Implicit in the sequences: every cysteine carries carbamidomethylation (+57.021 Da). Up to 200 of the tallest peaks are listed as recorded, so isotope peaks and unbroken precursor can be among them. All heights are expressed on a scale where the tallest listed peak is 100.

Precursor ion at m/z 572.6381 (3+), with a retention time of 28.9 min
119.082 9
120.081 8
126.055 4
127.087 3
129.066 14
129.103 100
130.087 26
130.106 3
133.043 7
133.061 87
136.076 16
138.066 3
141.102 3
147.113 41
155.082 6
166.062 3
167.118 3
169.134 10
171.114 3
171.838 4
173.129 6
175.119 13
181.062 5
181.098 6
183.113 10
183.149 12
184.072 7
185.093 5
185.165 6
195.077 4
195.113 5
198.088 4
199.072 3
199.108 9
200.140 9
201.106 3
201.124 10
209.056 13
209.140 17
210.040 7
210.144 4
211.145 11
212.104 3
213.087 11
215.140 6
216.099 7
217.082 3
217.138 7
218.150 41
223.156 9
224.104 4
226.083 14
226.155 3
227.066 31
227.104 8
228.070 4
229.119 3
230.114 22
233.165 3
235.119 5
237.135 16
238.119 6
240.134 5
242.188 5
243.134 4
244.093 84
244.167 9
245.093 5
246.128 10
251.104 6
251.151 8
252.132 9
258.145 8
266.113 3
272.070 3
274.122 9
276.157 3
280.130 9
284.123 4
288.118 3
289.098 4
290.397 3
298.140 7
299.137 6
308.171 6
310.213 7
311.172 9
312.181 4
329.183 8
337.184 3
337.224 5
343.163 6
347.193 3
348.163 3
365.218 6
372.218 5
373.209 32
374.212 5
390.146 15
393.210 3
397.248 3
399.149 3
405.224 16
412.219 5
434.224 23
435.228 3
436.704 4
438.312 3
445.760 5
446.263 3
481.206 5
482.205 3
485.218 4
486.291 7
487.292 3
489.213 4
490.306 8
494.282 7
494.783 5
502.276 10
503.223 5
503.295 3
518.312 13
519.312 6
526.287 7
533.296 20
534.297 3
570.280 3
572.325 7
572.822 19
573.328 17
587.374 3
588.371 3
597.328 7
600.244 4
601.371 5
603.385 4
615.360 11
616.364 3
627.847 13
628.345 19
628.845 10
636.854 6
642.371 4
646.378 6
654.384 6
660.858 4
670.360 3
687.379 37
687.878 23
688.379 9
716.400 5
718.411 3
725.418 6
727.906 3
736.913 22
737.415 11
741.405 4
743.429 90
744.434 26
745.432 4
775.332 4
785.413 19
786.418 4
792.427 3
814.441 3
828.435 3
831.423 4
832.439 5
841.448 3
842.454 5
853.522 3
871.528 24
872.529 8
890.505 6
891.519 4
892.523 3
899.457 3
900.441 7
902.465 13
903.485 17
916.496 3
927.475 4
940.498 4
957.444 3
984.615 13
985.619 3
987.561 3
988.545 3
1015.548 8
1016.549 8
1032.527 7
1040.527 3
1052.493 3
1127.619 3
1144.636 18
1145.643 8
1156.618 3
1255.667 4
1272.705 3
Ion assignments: y1 (147.113), y2 (218.150), y3 (347.193), y4 (434.224), y5 (533.296), y6 (646.378), y7 (743.429), y7 2+ (372.218), y8 (871.528), y9 (984.615), y10 (1144.636), y11 (1272.705), y11 2+ (636.854), y12 2+ (687.379), y13 2+ (736.913), y14 3+ (534.297), b2 (244.093), b3 (343.163), b14 2+ (785.413), y1-H2O (129.103), y1-NH3 (130.087), y2-H2O (200.140), y2-NH3 (201.124), y3-H2O (329.183), y5-H2O 2+ (258.145), y7-H2O (725.418), y8-H2O (853.522), y10-NH3 (1127.619), y11-NH3 (1255.667), y11-H2O 2+ (627.847), y11-NH3 2+ (628.345), y13-H2O 2+ (727.906), y14-NH3 2+ (792.427), b2-H2O (226.083), b2-NH3 (227.066), a2 (216.099), internal PI-CO (183.149), internal SE-H2O (199.072), internal PI (211.145), internal TQ-H2O (212.104), internal SE (217.082), internal KP (226.155), internal TQ (230.114), internal LK (242.188), internal CL-CO (246.128), internal CL (274.122), internal SEA (288.118), internal QC (289.098), internal PIV (310.213), internal TQC (390.146), internal PIVS (397.248), internal KPIV (438.312), internal VTQC (489.213), internal PIVSE (526.287), internal PIVSEA (597.328), Imm-C(cam) (133.043), y1-H2O 13C (130.106), b2-NH3 13C (228.070), y4 13C (435.228), y11-NH3 2+ 13C (628.845), y12 2+ 13C (687.878), y12 2+ 13C2 (688.379), y13 2+ 13C (737.415), y7 13C (744.434), y7 13C2 (745.432), y8 13C (872.529), y9 13C (985.619), y10 13C (1145.643)
Likeliest peptide: DQVTQCLKPIVSEAK
Posterior probability: 99%
PTMs: only the fixed ones
Precursor mass error: +0.1 ppm
Intensity explained: 52%
Cleavages seen: 14 of 14
Order taken from the database: none

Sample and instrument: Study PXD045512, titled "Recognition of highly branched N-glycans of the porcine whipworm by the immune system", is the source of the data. Organism: Trichuris suis. Enzymatic digestion was performed using trypsin. What were the spectra measured on? Q Exactive.